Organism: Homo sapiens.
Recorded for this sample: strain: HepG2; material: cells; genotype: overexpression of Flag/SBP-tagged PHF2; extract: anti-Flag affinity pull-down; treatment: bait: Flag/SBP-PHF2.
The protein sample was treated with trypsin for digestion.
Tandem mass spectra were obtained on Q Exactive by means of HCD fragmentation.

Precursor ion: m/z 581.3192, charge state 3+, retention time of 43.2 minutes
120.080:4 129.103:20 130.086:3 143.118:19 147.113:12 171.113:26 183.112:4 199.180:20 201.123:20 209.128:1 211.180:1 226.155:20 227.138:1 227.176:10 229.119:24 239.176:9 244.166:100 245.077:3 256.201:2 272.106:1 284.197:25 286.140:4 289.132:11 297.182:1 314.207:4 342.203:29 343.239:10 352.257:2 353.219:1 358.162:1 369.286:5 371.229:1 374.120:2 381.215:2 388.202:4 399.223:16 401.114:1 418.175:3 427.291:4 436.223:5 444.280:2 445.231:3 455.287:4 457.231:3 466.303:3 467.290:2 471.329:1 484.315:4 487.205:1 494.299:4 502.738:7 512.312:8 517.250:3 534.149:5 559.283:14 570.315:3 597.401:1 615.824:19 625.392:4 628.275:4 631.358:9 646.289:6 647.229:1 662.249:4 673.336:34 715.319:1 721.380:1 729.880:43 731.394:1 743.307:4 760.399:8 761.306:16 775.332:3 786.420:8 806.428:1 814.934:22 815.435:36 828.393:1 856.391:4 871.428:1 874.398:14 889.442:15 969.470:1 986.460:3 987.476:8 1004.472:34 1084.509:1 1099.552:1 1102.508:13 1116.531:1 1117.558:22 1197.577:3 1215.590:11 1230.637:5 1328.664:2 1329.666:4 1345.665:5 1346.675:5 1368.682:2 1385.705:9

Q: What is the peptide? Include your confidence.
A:
1. LGILDLLDEEC[Carbamidomethyl]KVPK (99%)

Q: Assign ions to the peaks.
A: 147.113 (y1) | 244.166 (y2) | 471.329 (y4) | 631.358 (y5) | 760.399 (y6) | 889.442 (y7) | 445.231 (y7 2+) | 1004.472 (y8) | 502.738 (y8 2+) | 1117.558 (y9) | 559.283 (y9 2+) | 1230.637 (y10) | 615.824 (y10 2+) | 1345.665 (y11) | 673.336 (y11 2+) | 729.880 (y12 2+) | 786.420 (y13 2+) | 814.934 (y14 2+) | 171.113 (b2) | 284.197 (b3) | 512.312 (b5) | 625.392 (b6) | 129.103 (y1-H2O) | 130.086 (y1-NH3) | 226.155 (y2-H2O) | 227.138 (y2-NH3) | 871.428 (y7-H2O) | 436.223 (y7-H2O 2+) | 986.460 (y8-H2O) | 1099.552 (y9-H2O) | 494.299 (b5-H2O) | 143.118 (a2) | 256.201 (a3) | 484.315 (a5) | 199.180 (internal IL-CO) | 201.123 (internal LD-CO) | 227.176 (internal IL) | 229.119 (internal LD) | 245.077 (internal DE) | 289.132 (internal C[Carbamidomethyl]K) | 342.203 (internal ILD) | 358.162 (internal LDE) | 374.120 (internal DEE) | 388.202 (internal C[Carbamidomethyl]KV) | 399.223 (internal GILD) | 418.175 (internal EC[Carbamidomethyl]K) | 455.287 (internal ILDL) | 457.231 (internal DLLD) | 487.205 (internal LDEE) | 534.149 (internal DEEC[Carbamidomethyl]) | 815.435 (y14 2+ M+1) | 1346.675 (y11 M+1)